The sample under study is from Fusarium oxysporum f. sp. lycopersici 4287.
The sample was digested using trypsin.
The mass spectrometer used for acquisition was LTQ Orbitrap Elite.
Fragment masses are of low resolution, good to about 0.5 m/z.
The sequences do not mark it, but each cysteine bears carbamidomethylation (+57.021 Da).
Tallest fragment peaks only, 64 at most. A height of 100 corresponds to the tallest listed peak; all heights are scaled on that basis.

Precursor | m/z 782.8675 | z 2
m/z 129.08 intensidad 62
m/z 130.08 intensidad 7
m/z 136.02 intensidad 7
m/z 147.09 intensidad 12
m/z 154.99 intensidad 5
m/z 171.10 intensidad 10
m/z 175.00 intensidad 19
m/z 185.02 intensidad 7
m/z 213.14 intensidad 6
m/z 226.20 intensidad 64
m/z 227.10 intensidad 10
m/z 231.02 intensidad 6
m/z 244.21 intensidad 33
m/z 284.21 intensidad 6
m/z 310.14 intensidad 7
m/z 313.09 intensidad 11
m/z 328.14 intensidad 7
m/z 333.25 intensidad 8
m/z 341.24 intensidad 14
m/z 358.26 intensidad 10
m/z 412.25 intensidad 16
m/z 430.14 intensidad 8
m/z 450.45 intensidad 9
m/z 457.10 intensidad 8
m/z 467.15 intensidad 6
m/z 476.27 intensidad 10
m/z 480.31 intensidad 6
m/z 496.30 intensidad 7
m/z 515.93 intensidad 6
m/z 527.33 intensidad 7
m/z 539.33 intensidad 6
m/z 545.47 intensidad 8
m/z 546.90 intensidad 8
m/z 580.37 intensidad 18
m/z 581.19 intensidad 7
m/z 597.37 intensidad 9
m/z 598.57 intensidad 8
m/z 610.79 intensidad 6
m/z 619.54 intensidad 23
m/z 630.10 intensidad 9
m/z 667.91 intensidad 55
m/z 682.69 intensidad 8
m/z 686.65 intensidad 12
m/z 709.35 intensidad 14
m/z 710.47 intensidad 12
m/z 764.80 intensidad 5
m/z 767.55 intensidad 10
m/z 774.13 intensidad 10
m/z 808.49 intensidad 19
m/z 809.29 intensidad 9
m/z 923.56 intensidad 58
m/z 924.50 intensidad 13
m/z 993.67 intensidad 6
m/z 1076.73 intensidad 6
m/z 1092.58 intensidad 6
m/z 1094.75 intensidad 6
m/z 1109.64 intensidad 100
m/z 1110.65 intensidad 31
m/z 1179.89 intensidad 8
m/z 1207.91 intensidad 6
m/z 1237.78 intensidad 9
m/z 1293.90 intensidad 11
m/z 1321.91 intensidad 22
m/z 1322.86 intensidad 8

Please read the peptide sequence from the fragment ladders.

Precursor (2+) at m/z 782.8675: neutral mass 1563.720 Da.

y fragments, read from the C-terminus, starting with one water and one proton (19.018):
y1 175.00: +155.98 = R
y3 467.15: +292.15 = a gap that could be E + Y
y4 580.37: +113.22 = L/I
y5 709.35: +128.98 = E
y6 808.49: +99.14 = V
y7 923.56: +115.07 = D
y8 1109.64: +186.08 = W
y9 1237.78: +128.14 = K/Q
The last y ion falls 326.95 short of MH+, which corresponds to residues left unassigned

From the N-terminus, the b series, with one proton (1.007) as its origin:
b2 231.02: +230.01 = a gap that could be D + D, or E + T, or M + V
b3 328.14: +97.12 = P

The steps fix <gap 230.01>P(K/Q)WDVEL<gap 292.15>R, where a mass stands for residues that they leave open. Each L may be isoleucine.

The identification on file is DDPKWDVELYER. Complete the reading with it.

230.01 Da is DD, whose residues add up to 230.054.
292.15 Da is YE, whose residues add up to 292.106.
Total: 1563.721 Da calculated, 1563.720 Da from the precursor.

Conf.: 99%
Assignments: y1 = 175.00 | y3 = 467.15 | y4 = 580.37 | y5 = 709.35 | y6 = 808.49 | y7 = 923.56 | y8 = 1109.64 | y9 = 1237.78 | y9++ = 619.54 | y10++ = 667.91 | b2 = 231.02 | b3 = 328.14 | y8-NH3 = 1092.58 | b2-H2O = 213.14 | b3-H2O = 310.14 | parent-H2O++ = 774.13 | Y immonium = 136.02 | y4 isotope = 581.19 | y7 isotope = 924.50 | y8 isotope = 1110.65